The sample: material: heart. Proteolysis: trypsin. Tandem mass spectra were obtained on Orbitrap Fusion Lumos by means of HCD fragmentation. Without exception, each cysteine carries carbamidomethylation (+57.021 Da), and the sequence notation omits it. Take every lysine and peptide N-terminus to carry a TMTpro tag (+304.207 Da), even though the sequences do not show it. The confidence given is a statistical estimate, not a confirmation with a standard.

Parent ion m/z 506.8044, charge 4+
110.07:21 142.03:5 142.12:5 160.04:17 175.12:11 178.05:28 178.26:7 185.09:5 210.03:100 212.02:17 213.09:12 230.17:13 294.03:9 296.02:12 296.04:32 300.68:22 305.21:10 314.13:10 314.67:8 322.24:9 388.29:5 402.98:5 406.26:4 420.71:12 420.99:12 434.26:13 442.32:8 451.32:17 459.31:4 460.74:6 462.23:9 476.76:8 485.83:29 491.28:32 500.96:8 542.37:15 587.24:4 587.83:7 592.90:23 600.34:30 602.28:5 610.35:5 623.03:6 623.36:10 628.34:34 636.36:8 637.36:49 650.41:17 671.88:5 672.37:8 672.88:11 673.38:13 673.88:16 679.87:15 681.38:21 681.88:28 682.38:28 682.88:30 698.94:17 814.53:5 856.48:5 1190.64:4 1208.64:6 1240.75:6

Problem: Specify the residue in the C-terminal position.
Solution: K, lysine.

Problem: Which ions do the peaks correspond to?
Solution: 628.34 [b3] | 491.28 [b2] | 600.34 [a3] | 485.83 [y3^2+] | 592.90 [y5^2+] | 110.07 [imm H] | 451.32 [y1] | 698.94 [y7^2+] | 650.41 [y6^2+] | 542.37 [y4^2+] | 434.26 [b1] | 420.71 [b5^2+] | 314.13 [int PDT] | 305.21 [cleaved tag] | 462.23 [b6-H2O^2+] | 314.67 [b3^2+] | 442.32 [y2^2+] | 406.26 [a1]

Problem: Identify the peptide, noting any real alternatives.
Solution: {"EGHPDTLSKK": "confident"}

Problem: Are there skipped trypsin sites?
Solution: 1 missed, following K9.